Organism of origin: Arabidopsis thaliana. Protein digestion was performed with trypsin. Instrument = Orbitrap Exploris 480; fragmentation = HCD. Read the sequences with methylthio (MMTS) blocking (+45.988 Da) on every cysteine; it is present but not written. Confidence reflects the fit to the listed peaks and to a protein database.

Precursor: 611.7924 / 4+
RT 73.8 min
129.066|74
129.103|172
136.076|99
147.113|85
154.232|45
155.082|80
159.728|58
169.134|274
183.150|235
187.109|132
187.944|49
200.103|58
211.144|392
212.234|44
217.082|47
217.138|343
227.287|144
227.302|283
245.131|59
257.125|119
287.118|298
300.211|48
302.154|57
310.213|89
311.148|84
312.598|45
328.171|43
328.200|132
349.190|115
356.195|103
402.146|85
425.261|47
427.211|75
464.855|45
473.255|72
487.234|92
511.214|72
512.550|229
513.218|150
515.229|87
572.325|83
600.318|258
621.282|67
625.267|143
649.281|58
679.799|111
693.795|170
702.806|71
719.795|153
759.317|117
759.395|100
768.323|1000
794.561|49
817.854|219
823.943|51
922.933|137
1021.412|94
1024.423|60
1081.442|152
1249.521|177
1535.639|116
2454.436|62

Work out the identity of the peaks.
129.066 = int(GA), 136.076 = imm. Y, 155.082 = int(PG), 183.150 = int(PL-CO), 200.103 = int(GAA), 211.144 = int(PL), 217.138 = a2, 245.131 = b2, 257.125 = int(GAAG), 287.118 = y2, 302.154 = b3, 310.213 = int(VPL), 402.146 = y3, 512.550 = y13^3, 515.229 = y4, 572.325 = a7, 600.318 = b7, 719.795 = y12^2, 759.317 = y13-H2O^2, 768.323 = y13^2, 817.854 = y14^2, 922.933 = y16^2, 1024.423 = y8, 1081.442 = y9, 1535.639 = y13

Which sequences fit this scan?
IMGAAGVPLVPGYHGHEQDIDHM
P(correct): 99%

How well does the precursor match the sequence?
The deviation from the calculated m/z of 611.7926 is -0.3 ppm.